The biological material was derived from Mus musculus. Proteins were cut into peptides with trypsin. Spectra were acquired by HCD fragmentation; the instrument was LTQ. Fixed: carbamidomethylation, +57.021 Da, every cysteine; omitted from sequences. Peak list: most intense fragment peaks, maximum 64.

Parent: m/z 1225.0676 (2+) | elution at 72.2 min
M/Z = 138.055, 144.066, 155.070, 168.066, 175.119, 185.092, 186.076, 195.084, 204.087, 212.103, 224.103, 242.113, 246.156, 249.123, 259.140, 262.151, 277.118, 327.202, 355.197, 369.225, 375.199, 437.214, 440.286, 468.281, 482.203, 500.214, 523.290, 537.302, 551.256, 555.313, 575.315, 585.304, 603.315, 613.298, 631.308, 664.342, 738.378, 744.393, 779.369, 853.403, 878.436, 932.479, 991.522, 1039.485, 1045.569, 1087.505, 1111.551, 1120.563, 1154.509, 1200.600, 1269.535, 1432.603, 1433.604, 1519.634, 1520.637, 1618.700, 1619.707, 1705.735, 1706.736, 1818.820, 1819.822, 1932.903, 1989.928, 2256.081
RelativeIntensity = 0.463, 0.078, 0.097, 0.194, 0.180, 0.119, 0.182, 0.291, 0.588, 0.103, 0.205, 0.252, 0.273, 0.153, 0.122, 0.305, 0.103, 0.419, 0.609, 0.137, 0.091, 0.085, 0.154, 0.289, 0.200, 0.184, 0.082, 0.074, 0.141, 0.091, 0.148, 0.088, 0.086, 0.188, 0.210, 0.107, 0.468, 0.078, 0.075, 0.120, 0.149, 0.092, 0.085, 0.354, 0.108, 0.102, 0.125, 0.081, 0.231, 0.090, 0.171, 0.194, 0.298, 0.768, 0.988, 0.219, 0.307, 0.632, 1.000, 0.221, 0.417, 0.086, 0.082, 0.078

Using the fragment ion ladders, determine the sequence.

Precursor m/z = 1225.0676, charge = 2+, neutral mass = 2448.121 Da.

y ions: C-terminus first, starting mass water plus a proton (19.018):
y1 175.119: +156.101 = R
y2 246.156: +71.037 = A
y3 375.199: +129.043 = E
y5 575.315: +200.116 = a mass that would fit L/I + S, or T + V
y6 738.378: +163.063 = Y
y7 853.403: +115.025 = D
y8 1039.485: +186.082 = W
y9 1154.509: +115.024 = D
y10 1269.535: +115.026 = D
y11 1432.603: +163.068 = Y
y12 1519.634: +87.031 = S
y13 1618.700: +99.066 = V
y14 1705.735: +87.035 = S
y15 1818.820: +113.085 = L/I
The gap from the last y ion to the whole peptide (MH+) is 630.31, which corresponds to an unread stretch

b series read N-terminus first; origin at a proton (1.007):
b2 277.118: +276.111 = a mass that would fit E + F
b? 631.308: +354.190 = an unread stretch
b? 744.393: +113.085 = L/I

These singly charged ions give only part of the sequence: {276.111}{354.190}LSVSYDDWDY{200.116}EAR. L is written for L/I.

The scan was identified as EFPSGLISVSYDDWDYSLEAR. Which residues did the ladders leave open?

276.111 Da is EF, whose residues add up to 276.111.
354.190 Da is PSGL, whose residues add up to 354.190.
200.116 Da is SL, whose residues add up to 200.116.
Its calculated mass is 2448.112 Da, and the precursor gives 2448.121.

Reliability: almost certain
Annotated peaks:
mz,ion
175.119,y1
224.103,PSG-H2O internal
242.113,PSG internal
246.156,y2
249.123,a2
277.118,b2
355.197,PSGL internal
375.199,y3
468.281,PSGLI internal
500.214,b5-H2O
555.313,PSGLIS internal
575.315,y5
603.315,a6
613.298,b6-H2O
631.308,b6
738.378,y6
744.393,b7
853.403,y7
1039.485,y8
1154.509,y9
1269.535,y10
1432.603,y11
1433.604,y11 isotope
1519.634,y12
1520.637,y12 isotope
1618.700,y13
1619.707,y13 isotope
1705.735,y14
1706.736,y14 isotope
1818.820,y15
1819.822,y15 isotope